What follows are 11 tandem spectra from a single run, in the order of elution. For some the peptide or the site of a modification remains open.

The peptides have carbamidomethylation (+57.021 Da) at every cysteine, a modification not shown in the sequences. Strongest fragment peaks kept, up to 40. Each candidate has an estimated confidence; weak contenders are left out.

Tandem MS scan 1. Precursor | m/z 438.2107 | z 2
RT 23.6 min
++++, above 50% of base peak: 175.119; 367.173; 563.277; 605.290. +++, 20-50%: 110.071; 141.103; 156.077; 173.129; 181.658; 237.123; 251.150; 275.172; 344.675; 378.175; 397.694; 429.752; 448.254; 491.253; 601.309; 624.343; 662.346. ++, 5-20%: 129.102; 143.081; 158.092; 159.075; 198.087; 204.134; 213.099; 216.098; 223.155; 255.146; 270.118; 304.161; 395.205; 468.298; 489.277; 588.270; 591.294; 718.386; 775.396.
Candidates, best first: none found
Neutral mass: 874.407 Da

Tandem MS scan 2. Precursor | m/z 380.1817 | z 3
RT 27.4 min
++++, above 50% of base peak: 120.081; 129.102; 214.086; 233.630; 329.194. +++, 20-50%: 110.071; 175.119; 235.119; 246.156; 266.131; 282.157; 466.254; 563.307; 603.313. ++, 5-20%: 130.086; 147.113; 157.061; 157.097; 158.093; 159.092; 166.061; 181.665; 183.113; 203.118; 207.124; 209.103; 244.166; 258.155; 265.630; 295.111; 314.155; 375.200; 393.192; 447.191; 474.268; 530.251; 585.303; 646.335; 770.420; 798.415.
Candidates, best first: unassigned
Neutral mass: 1137.523 Da

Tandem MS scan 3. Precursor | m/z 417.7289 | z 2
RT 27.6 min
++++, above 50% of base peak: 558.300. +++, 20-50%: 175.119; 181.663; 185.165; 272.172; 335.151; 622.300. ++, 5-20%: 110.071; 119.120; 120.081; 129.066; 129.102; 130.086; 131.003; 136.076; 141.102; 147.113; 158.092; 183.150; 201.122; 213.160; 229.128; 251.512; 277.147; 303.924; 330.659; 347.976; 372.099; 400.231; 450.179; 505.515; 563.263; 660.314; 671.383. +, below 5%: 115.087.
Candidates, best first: none found
Neutral mass: 833.443 Da

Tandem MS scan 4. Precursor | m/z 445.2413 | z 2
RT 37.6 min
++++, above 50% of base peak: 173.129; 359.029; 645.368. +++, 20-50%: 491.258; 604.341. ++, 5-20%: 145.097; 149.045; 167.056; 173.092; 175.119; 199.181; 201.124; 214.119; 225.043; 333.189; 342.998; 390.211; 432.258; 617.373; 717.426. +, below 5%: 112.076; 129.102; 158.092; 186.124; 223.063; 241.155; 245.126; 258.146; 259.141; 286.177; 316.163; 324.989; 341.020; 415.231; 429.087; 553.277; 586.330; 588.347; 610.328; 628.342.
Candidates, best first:
1. LTPSTNTR | 0.55
2. VDAVTAASR | 0.15
Neutral mass: 888.468 Da
Annotated peaks for the first candidate: y1 (175.119), y3 (390.211), y4 (491.258), y1-NH3 (158.092), y2-NH3 (259.141)
Probable second peptide in the scan: TAIITGASR (2+, m/z 445.26): b2 (173.092), b3 (286.177), y3 (333.189), y6 (604.341), y7 (717.426)

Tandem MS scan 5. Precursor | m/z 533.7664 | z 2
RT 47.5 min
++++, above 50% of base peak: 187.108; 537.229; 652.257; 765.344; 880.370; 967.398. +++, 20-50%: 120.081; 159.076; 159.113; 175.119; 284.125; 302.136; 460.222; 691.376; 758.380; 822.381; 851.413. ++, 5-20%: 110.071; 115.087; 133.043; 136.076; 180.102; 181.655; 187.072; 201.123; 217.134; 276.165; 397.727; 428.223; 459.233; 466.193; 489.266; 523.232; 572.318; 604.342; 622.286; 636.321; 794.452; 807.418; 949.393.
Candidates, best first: no reliable match
Neutral mass: 1065.518 Da
A peptide near this m/z would explain some peaks: VSDLDAMCR (2+, m/z 533.74): y1 (175.119), b2 (187.108), b3 (302.136), y3 (466.193), y4 (537.229), y5 (652.257), y6 (765.344), y7 (880.370), y8 (967.398)

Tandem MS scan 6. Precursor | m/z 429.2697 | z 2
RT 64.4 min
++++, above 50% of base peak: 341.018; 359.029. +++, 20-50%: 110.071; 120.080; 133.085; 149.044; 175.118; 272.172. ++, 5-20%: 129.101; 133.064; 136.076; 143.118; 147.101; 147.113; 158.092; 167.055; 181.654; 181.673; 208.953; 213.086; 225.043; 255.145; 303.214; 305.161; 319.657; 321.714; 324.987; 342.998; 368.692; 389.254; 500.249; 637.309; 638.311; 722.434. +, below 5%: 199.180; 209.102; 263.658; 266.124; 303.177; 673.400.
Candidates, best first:
1. LATRLQR | 0.50
Neutral mass: 856.525 Da
Annotated peaks: y1 (175.118), y2 (303.177), y5 (673.400), y1-NH3 (158.092)

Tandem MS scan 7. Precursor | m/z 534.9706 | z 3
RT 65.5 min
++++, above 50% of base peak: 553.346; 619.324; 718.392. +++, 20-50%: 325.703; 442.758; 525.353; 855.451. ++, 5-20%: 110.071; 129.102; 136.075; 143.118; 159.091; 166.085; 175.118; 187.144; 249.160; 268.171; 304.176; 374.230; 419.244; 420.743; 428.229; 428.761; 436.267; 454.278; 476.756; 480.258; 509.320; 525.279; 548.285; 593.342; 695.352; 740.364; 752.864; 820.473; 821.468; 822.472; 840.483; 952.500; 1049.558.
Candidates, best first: no confident match
Neutral mass: 1601.890 Da

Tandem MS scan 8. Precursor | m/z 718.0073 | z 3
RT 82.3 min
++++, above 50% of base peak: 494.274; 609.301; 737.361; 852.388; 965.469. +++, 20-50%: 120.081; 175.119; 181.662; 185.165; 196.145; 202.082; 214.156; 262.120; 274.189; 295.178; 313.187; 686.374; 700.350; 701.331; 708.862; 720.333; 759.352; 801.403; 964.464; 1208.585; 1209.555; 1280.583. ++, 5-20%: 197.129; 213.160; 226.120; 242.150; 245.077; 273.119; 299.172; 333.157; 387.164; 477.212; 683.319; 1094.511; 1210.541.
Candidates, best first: unknown
Neutral mass: 2151.000 Da

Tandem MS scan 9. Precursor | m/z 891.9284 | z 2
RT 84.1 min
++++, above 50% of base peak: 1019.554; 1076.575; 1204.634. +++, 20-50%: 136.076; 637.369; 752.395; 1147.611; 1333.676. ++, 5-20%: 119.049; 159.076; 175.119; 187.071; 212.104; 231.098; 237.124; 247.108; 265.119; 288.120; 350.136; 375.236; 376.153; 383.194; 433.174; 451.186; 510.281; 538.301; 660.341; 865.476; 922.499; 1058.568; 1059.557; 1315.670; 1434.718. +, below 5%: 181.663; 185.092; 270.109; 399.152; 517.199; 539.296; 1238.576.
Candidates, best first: unidentified
Neutral mass: 1781.842 Da
A peptide near this m/z would explain some peaks: GEYTEGAGPGIDVYSLR (2+, m/z 892.43): y1 (175.119), b2 (187.071), b3 (350.136), y3 (375.236), b4 (451.186), y4 (538.301), y5 (637.369), y6 (752.395), y7 (865.476), y8 (922.499), y9 (1019.554), y10 (1076.575), y11 (1147.611), y12 (1204.634), y13 (1333.676), y14 (1434.718)

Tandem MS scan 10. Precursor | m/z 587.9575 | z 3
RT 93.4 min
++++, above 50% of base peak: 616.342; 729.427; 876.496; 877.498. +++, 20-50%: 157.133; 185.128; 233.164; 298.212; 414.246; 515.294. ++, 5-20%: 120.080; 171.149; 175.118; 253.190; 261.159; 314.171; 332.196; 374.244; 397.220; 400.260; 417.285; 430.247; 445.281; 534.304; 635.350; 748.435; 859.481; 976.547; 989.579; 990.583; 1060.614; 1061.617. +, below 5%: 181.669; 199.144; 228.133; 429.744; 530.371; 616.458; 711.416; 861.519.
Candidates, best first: no peptide assigned
Neutral mass: 1760.851 Da
A peptide near this m/z would explain some peaks: LALFLTTPAAR (2+, m/z 587.35): y1 (175.118), b2 (185.128), b3 (298.212), y4 (414.246), b4 (445.281), y5 (515.294), y6 (616.342), y7 (729.427), y8 (876.496), y9 (989.579), y10 (1060.614)

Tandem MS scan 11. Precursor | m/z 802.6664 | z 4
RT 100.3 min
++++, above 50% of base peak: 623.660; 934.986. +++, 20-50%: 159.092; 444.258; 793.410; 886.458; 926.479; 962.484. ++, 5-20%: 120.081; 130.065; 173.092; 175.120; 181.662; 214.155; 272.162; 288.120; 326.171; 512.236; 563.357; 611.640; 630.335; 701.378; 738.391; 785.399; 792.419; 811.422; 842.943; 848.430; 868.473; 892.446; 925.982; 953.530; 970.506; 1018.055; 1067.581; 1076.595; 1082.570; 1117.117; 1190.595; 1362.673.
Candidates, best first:
1. VGPLTIGTLDDWAPSTGSTVSWRPSAVAHTK | 0.60
Neutral mass: 3206.636 Da
Annotated peaks: y15++ (792.419), y16++ (842.943), y17++ (886.458), y18++ (934.986), y18+++ (623.660), y19++ (970.506), b11 (1082.570), y18-H2O++ (925.982), y18-NH3++ (926.479), b6-H2O (563.357), b23-H2O++ (1190.595), internal-TIG (272.162), imm. W (159.092)

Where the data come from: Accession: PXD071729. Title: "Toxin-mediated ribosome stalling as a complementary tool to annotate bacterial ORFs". The origin of the sample is Mycobacterium tuberculosis H37Rv. Enzymatic digestion was performed using trypsin. Data acquired on Orbitrap Eclipse.